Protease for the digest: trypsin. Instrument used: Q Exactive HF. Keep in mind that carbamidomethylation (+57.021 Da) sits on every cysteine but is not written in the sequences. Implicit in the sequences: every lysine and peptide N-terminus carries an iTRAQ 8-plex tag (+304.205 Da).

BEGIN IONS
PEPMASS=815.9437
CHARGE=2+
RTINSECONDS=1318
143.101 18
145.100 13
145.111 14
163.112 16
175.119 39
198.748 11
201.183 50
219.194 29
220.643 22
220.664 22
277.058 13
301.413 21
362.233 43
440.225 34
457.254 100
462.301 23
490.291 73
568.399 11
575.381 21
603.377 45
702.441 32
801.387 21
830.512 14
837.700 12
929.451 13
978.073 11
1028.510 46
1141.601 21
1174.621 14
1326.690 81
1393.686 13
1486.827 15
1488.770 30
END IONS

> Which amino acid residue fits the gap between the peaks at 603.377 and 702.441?
The gap equals 99.064 and corresponds to valine (V), which has a residue mass of 99.068.

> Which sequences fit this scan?
#1 GQIVQSQEPANR (99%)

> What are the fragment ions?
175.119	y1
362.233	b1
440.225	y4-NH3
457.254	y4
462.301	a2
490.291	b2
575.381	a3
603.377	b3
702.441	b4
801.387	y7
830.512	b5
929.451	y8
1028.510	y9
1141.601	y10
1174.621	b8

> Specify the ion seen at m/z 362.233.
m/z 362.233 corresponds to b1, i.e. the first residue (G), charge 1+.

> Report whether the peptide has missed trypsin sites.
None present.

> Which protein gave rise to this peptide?
Putative basement membrane-specific heparan sulfate proteoglycan core protein-like (C7M84_024879, A0A423TZT5), residues 33 to 44.